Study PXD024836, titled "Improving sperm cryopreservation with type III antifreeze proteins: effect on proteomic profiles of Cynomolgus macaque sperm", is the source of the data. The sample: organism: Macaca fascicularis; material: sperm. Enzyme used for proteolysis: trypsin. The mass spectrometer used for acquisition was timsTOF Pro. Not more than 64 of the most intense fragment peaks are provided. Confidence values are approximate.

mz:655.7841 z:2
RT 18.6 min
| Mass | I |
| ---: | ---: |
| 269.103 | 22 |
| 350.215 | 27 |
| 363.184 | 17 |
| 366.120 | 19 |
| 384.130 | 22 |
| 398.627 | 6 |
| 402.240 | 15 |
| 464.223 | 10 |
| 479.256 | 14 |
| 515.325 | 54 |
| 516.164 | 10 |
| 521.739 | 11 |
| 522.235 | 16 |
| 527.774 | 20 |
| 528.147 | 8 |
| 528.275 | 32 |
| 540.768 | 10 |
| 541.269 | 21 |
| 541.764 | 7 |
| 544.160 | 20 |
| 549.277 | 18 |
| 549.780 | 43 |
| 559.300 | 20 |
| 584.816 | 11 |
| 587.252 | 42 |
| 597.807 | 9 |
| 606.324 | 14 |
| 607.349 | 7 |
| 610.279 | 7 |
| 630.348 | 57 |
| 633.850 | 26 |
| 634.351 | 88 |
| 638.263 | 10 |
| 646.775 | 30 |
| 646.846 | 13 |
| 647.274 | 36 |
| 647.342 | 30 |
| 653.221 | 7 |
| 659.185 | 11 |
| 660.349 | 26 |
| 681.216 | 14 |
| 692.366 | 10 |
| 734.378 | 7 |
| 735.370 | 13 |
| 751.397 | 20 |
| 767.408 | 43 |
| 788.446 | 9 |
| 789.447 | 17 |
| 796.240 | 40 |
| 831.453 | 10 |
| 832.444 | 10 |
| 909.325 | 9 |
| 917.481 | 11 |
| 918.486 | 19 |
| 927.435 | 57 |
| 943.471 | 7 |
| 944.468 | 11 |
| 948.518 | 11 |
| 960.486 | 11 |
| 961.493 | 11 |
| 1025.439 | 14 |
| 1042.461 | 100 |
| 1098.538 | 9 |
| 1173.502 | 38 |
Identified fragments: 402.240: y3; 515.325: y4; 630.348: y5; 767.408: y6; 927.435: y7; 464.223: y7(2+); 1042.461: y8; 521.739: y8(2+); 1173.502: y9; 587.252: y9(2+); 269.103: b2; 384.130: b3; 544.160: b4; 681.216: b5; 796.240: b6; 398.627: b6(2+); 909.325: b7; 1025.439: y8-NH3; 366.120: b3-H2O; 516.164: a4; 653.221: a5; 646.775: prec-H2O(2+); 647.274: prec-NH3(2+); 479.256: int. HDLL; 528.147: int. DC(cam)HD
Top candidate: HMDC(cam)HDLLNR (confidence 0.99)
Calculated monoisotopic mass: 1309.5656 Da | Precursor mass error: -9.1 ppm | Bond coverage: 7 of 9 | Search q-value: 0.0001 | Measured neutral mass: 1309.554 Da | Peptide ends: one end was not made by the enzyme